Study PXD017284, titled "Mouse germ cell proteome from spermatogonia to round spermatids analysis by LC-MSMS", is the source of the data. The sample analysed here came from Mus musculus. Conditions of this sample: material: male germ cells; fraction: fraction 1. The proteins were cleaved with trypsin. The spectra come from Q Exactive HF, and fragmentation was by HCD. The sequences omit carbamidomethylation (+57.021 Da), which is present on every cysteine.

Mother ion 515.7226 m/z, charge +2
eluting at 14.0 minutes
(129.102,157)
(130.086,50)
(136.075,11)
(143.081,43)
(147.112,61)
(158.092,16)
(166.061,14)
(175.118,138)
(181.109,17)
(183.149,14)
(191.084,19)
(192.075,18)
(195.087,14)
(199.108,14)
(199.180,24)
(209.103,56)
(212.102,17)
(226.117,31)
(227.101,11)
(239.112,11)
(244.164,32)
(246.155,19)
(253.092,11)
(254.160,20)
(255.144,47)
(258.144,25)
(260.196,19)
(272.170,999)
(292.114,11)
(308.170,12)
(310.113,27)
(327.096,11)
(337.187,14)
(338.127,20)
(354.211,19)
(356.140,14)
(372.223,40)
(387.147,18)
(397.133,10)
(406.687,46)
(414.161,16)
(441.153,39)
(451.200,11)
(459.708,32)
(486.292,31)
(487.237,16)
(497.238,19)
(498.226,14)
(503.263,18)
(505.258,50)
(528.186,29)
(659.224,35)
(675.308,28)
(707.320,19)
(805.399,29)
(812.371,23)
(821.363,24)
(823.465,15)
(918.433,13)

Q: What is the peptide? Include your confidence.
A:
- SMHGDMPQK, probability 99%

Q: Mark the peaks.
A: y1-H2O 129.102, y1-NH3 130.086, y1 147.112, a2 191.084, y2-NH3 258.144, b3-H2O 338.127, y3-H2O 354.211, b3 356.140, y3 372.223, y7++ 406.687, y4 503.263, b5 528.186, b6 659.224, y6 675.308, y7 812.371

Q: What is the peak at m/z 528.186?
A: The signal at m/z 528.186 corresponds to b5, namely the first 5 residues (SMHGD), charge 1+.

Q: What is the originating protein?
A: Eukaryotic initiation factor 4A-III (Eif4a3, Q91VC3), residues 306 to 314 (shared; other genes: 2).